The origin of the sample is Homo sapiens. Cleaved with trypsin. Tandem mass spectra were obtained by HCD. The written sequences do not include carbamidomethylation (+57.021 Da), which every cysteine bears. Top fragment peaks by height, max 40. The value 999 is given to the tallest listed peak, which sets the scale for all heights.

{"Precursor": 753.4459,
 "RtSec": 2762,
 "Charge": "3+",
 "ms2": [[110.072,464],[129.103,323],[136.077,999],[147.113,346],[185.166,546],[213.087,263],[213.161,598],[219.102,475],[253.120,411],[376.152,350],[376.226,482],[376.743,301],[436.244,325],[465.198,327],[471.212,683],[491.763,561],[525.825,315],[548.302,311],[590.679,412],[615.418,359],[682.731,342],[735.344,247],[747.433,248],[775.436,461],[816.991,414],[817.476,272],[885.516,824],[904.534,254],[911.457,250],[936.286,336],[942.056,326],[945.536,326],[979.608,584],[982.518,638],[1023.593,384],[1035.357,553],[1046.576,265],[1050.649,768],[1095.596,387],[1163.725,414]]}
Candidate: VLYLHNNQLLAGGLHAGKVIK (prob. 99%)
Modified residues: none; Formula: C104H172N30O26; Calculated monoisotopic mass: 2257.3059 Da; Precursor error: +4.4 ppm; Organism: Homo sapiens; Order not shown by the fragments: V1-L2, N6-Q8, G12-L14, A16-I20
Interpreted peaks: y1 147.113, y6 615.418, y7²⁺ 376.743, y10 979.608, y11 1050.649, y11²⁺ 525.825, y12 1163.725, y16²⁺ 816.991, y17²⁺ 885.516, y18²⁺ 942.056, y19²⁺ 1023.593, y19³⁺ 682.731, b2 213.161, b3 376.226, b8 982.518, b8²⁺ 491.763, b9 1095.596, b9²⁺ 548.302, y1-H2O 129.103, a2 185.166, p-H2O³⁺ 747.433, imm H 110.072, imm Y 136.077